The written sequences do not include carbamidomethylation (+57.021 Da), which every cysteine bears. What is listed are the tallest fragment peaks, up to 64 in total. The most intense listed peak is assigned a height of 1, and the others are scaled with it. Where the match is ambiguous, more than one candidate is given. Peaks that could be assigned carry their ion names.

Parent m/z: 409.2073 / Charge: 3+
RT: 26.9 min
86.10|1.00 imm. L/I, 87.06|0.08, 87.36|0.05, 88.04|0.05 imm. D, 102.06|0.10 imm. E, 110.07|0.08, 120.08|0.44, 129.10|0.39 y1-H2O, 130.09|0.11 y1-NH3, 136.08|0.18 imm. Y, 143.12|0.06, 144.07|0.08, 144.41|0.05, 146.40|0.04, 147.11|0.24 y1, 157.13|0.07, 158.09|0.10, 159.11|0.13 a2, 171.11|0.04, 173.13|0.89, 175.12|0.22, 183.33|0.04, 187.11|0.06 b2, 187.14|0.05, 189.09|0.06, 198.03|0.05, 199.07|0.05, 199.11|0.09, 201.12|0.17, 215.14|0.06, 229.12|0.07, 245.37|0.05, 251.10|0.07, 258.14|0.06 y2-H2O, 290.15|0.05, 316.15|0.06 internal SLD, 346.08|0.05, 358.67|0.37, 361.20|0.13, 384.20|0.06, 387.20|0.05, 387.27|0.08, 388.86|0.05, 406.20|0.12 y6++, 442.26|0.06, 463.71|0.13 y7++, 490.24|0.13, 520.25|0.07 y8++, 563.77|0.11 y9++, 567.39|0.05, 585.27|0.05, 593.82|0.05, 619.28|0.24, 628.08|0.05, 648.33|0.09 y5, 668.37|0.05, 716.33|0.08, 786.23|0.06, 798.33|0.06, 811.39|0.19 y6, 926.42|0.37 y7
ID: VSLDYSREEK
Confidence: 0.99
Other candidates: nothing close
Modifications: none
Molecular formula: C52H84N14O20
Monoisotopic mass: 1224.5986 Da
Matched intensity: 43%
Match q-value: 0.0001
Protein: Purine nucleoside phosphorylase (pnp4b, A0A671UJG9)
Residues: 246-255
Protein's organism: Sparus aurata

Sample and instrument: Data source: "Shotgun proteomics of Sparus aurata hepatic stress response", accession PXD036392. Taxon: Sparus aurata. Experimental condition: material: liver; trial: overcrowding; time: 54 days. enzyme=trypsin. Note that the instrument was Q Exactive.